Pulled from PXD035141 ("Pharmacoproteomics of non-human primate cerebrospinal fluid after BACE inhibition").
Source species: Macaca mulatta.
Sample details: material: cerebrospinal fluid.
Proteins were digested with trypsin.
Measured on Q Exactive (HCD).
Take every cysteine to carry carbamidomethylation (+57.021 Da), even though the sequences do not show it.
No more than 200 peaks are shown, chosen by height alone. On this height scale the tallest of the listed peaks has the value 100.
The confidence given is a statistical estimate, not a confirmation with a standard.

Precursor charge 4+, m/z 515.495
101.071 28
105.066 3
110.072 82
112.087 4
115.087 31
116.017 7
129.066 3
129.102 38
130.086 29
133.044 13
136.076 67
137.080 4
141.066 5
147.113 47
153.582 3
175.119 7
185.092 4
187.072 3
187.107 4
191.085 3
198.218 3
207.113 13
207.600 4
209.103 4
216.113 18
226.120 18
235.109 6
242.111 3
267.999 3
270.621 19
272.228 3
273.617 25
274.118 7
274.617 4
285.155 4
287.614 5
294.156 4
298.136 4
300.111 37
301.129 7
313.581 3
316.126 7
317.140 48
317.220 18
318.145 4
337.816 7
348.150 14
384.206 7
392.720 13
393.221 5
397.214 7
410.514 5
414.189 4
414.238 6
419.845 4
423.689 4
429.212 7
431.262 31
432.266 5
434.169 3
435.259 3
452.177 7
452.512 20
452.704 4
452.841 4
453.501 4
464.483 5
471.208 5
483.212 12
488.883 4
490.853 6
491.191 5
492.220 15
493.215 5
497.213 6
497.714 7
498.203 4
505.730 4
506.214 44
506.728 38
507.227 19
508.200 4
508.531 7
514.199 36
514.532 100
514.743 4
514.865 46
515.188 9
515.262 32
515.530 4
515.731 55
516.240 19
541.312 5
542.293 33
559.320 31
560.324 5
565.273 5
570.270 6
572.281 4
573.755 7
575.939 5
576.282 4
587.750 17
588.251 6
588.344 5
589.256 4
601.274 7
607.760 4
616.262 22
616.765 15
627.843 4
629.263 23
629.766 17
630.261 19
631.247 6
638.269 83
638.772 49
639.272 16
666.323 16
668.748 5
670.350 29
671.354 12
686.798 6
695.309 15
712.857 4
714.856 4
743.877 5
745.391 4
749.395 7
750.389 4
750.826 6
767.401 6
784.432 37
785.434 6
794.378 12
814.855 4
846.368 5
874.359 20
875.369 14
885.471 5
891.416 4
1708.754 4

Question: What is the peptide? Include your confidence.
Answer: CRPCGSGVHYTPQQNGLK (confidence 99%)

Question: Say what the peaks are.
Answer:
147.113,y1+
317.220,y3+
431.262,y4+
559.320,y5+
784.432,y7+
392.720,y7++
885.471,y8+
714.856,y13++
317.140,b2+
414.189,b3+
207.600,b3++
287.614,b4++
631.247,b5+
316.126,b5++
874.359,b8+
506.214,b9++
337.816,b9+++
587.750,b10++
638.269,b11++
686.798,b12++
750.826,b13++
814.855,b14++
129.102,y1-H2O+
130.086,y1-NH3+
414.238,y4-NH3+
542.293,y5-NH3+
670.350,y6-NH3+
767.401,y7-NH3+
384.206,y7-NH3++
300.111,b2-NH3+
497.213,b9-H2O++
629.263,b11-H2O++
133.044,a1+
846.368,a8+
226.120,int(PQ)
285.155,int(NGL)
294.156,int(GVH)
301.129,int(HY)
101.071,immonium Q
110.072,immonium H
112.087,immonium R-NH3
136.076,immonium Y
137.080,immonium Y iso1
318.145,b2+ iso1
393.221,y7++ iso1
432.266,y4+ iso1
497.714,b9-H2O++ iso1
560.324,y5+ iso1
588.251,b10++ iso1
629.766,b11-H2O++ iso1
638.772,b11++ iso1
639.272,b11++ iso2
671.354,y6-NH3+ iso1
785.434,y7+ iso1
875.369,b8+ iso1

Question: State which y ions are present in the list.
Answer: y1, y3, y4, y5, y7, y8 and y13.

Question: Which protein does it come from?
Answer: receptor protein-tyrosine kinase (EPHA4, A0A1D5QL11), residues 399 to 416 (shared; other genes: 1).

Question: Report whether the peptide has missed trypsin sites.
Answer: Count: 0.